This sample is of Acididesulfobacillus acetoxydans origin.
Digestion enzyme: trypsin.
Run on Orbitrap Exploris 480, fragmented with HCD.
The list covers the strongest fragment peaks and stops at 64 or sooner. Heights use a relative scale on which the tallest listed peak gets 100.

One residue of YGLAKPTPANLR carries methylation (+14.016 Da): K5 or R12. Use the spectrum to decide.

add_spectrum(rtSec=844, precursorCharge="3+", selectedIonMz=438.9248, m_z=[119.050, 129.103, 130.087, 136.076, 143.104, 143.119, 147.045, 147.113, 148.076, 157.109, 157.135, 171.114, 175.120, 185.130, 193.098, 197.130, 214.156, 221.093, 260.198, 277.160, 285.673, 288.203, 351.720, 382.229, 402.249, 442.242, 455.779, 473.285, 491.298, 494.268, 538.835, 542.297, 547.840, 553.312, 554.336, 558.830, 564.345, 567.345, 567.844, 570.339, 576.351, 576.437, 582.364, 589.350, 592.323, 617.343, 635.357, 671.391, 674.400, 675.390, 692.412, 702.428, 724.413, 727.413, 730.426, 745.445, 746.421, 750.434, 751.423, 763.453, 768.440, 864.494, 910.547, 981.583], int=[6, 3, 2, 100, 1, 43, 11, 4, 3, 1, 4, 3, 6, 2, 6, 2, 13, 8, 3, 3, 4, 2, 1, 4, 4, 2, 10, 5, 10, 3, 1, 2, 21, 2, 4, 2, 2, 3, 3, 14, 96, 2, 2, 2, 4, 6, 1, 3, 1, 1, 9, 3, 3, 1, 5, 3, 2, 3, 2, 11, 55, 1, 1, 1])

y1 at 175.120, y5 at 570.339 and y7 at 768.440 will fit K5 but will not fit R12. K5 is the site: YGLAK[+14.0157]PTPANLR.

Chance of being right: 90%
Peak annotations: imm(Y) at 136.076, y11(2+) at 576.351, y7 at 768.440, int GL-CO at 143.119, y10(2+) at 547.840, y5 at 570.339, int AK[+14.0157] at 214.156, y9(2+) at 491.298, y8(2+) at 455.779, b2 at 221.093, y1 at 175.120, a2 at 193.098, y4 at 473.285, y3 at 402.249, int LA-CO at 157.135, y5(2+) at 285.673, y5-NH3(2+) at 277.160, int GL at 171.114, y7-H2O at 750.434, y11-NH3(2+) at 567.844, y6 at 671.391, y11-H2O(2+) at 567.345, int LA at 185.130, y5-NH3 at 553.312, y2 at 288.203, y9 at 981.583, y1-H2O at 157.109, y8 at 910.547, y10-H2O(2+) at 538.835, b7-H2O at 727.413